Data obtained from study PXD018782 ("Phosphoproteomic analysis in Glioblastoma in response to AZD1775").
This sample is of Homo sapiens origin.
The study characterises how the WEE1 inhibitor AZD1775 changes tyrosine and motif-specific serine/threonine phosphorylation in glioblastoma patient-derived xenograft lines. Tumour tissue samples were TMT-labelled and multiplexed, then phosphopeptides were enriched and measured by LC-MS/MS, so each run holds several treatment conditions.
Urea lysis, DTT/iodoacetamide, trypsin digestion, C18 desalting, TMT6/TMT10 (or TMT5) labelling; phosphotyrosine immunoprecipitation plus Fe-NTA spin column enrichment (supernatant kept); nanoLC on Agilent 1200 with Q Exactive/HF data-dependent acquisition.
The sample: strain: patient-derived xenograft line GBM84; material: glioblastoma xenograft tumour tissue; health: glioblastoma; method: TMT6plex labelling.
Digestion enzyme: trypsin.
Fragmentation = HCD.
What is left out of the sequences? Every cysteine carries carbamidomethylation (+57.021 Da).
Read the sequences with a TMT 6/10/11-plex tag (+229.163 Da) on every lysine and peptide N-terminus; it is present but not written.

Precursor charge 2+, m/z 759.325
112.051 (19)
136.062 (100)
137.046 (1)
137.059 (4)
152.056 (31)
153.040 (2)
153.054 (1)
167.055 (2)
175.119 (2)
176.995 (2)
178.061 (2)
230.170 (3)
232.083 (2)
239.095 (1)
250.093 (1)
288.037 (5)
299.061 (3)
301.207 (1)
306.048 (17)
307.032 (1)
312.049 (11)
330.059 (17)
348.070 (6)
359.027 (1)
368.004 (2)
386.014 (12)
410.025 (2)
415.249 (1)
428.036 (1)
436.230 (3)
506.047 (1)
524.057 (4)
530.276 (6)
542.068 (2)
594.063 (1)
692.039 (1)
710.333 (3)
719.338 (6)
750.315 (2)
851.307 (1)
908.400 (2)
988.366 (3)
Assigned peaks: 175.119 -> y1 | 436.230 -> y3 | 851.307 -> y6 | 988.366 -> y7 | 301.207 -> b1 | 415.249 -> b2 | 530.276 -> b3 | 710.333 -> parent-98^2 | 750.315 -> parent-18^2 | 230.170 -> intact tag
Likeliest peptide: ANDHGY[Phospho]DNFR, 90%
Calculated monoisotopic mass: 1516.6299 Da | Protein's organism: Homo sapiens | Precursor neutral mass: 1516.635 Da